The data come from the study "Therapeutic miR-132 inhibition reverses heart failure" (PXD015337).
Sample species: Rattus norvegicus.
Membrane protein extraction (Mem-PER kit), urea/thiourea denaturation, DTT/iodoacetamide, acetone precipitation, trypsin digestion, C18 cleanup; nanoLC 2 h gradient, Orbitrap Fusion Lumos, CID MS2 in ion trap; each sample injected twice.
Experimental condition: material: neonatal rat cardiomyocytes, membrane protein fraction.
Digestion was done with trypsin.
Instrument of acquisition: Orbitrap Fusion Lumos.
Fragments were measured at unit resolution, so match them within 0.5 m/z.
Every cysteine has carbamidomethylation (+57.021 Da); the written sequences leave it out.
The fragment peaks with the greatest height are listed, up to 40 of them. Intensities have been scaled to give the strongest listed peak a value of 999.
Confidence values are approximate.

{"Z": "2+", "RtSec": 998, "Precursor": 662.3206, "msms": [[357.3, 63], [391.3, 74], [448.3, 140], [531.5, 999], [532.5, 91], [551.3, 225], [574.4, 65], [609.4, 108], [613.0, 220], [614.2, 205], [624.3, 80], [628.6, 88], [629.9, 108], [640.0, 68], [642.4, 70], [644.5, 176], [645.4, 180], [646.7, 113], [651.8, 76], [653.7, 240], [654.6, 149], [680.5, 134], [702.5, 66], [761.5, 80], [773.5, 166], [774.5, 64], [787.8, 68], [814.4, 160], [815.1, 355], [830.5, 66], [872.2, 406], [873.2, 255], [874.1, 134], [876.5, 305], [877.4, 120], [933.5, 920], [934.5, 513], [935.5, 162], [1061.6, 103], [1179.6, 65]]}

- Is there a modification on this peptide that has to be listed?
  None.

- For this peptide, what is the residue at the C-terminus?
  That is arginine (R).

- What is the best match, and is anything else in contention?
  VYKGPLDCSER (confidence 99%)

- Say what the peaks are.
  {"551.3": "y4+", "876.5": "y7+", "933.5": "y8+", "1061.6": "y9+", "531.5": "y9++", "613.0": "y10++", "448.3": "b4+", "773.5": "b7+", "761.5": "y6-H2O+", "653.7": "parent-H2O++", "774.5": "b7+ isotope", "877.4": "y7+ isotope", "934.5": "y8+ isotope"}

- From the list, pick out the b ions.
  b4 and b7.

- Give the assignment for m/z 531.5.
  Identity of m/z 531.5: y9++ - the last 9 residues (KGPLDCSER), charge 2+.